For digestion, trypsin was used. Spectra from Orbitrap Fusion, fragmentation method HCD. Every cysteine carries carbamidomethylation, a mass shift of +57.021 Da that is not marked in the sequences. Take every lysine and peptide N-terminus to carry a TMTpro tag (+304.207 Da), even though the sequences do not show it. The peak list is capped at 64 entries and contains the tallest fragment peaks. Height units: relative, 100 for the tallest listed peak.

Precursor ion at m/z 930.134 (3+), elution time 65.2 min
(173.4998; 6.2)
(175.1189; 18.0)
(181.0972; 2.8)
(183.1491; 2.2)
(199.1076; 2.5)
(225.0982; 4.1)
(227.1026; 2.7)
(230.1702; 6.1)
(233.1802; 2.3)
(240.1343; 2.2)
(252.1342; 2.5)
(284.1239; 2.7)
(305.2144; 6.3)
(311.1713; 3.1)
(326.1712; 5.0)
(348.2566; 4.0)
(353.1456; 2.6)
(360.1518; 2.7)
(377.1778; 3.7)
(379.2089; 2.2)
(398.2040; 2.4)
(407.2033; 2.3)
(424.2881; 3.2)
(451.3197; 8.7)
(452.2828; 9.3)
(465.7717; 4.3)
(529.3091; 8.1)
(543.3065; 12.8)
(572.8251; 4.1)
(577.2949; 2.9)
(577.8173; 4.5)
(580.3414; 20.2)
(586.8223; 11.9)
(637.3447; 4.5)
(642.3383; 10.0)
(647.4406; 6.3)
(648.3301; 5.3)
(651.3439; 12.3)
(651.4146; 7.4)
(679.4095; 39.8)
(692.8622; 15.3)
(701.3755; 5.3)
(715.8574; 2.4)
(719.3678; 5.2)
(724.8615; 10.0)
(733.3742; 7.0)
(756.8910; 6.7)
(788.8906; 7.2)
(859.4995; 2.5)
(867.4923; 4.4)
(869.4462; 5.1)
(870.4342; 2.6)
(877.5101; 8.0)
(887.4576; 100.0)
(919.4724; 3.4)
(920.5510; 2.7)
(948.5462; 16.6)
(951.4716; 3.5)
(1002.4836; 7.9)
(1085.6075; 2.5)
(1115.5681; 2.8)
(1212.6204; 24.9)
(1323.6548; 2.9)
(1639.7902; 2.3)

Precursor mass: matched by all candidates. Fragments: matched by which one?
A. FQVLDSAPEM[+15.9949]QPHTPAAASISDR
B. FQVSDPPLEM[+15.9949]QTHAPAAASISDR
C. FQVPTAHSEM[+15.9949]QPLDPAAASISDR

C

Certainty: almost certain, 99%
Peak labels:
m/z 175.1189: y1
m/z 181.0972: int PT-H2O
m/z 199.1076: int PT
m/z 225.0982: int HS
m/z 240.1343: int PAA
m/z 284.1239: int DPA
m/z 305.2144: cleaved tag
m/z 311.1713: int PAAA
m/z 326.1712: int PLD
m/z 360.1518: y3-NH3
m/z 377.1778: y3
m/z 398.2040: int PAAAS
m/z 407.2033: int PTAH
m/z 424.2881: a1
m/z 452.2828: b1
m/z 543.3065: b7(2+)
m/z 577.2949: y5
m/z 577.8173: b8-H2O(2+)
m/z 580.3414: b2
m/z 586.8223: b8(2+)
m/z 642.3383: b9-H2O(2+)
m/z 648.3301: y6
m/z 651.3439: b9(2+)
m/z 651.4146: a3
m/z 679.4095: b3
m/z 715.8574: b10-H2O(2+)
m/z 719.3678: y7
m/z 724.8615: b10(2+)
m/z 788.8906: b11(2+)
m/z 859.4995: b5-H2O
m/z 869.4462: y9-H2O
m/z 870.4342: y9-NH3
m/z 877.5101: b5
m/z 887.4576: y9
m/z 920.5510: a6
m/z 948.5462: b6
m/z 951.4716: b14(2+)
m/z 1002.4836: y10
m/z 1085.6075: b7
m/z 1115.5681: y11
m/z 1212.6204: y12
m/z 1323.6548: y13-NH3
m/z 1639.7902: y16-CH4SO